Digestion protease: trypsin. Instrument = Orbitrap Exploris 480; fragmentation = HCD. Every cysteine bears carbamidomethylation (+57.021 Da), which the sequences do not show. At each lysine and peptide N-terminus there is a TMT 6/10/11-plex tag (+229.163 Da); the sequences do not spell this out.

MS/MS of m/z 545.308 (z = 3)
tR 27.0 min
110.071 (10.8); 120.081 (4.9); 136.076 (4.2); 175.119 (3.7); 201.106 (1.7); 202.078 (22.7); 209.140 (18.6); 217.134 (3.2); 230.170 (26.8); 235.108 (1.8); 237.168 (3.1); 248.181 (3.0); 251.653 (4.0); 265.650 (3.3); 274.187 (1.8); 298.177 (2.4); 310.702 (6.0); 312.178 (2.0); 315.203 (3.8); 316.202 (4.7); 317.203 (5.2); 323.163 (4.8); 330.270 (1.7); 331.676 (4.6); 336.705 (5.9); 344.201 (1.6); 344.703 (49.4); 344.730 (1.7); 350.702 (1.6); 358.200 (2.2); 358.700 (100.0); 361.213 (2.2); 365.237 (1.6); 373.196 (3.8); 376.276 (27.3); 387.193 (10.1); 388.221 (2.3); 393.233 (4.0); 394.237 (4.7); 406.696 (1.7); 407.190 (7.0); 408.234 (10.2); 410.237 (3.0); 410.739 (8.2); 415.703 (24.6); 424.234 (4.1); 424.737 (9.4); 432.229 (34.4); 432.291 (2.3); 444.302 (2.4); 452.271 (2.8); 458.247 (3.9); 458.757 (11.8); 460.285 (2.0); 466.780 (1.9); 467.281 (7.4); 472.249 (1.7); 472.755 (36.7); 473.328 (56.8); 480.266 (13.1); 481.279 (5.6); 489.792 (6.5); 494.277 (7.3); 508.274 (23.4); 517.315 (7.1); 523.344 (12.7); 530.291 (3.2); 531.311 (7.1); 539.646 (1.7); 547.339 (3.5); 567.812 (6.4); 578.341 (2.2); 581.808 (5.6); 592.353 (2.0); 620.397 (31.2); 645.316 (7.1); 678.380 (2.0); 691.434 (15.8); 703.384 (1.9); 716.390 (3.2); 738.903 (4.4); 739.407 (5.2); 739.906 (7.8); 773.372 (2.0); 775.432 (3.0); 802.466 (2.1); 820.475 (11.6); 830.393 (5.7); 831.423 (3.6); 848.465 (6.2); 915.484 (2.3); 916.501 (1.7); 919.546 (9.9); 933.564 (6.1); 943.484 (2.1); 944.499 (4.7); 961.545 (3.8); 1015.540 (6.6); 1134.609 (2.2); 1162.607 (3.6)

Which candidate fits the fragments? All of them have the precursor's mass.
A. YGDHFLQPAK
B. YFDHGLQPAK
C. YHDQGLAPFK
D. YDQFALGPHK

Answer: C

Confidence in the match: very high, 99%
Matched peaks: y1 (376.276); y2 (523.344); y3 (620.397); y3 2+ (310.702); y4 (691.434); b1 (393.233); b2 (530.291); b2 2+ (265.650); b3 (645.316); b3 2+ (323.163); b4 (773.372); b4 2+ (387.193); b5 (830.393); b5 2+ (415.703); b6 (943.484); b6 2+ (472.249); b5-H2O 2+ (406.696); b5-NH3 2+ (407.190); a1 (365.237); a6 (915.484); imm H (110.071); imm F (120.081); imm Y (136.076); intact tag (230.170)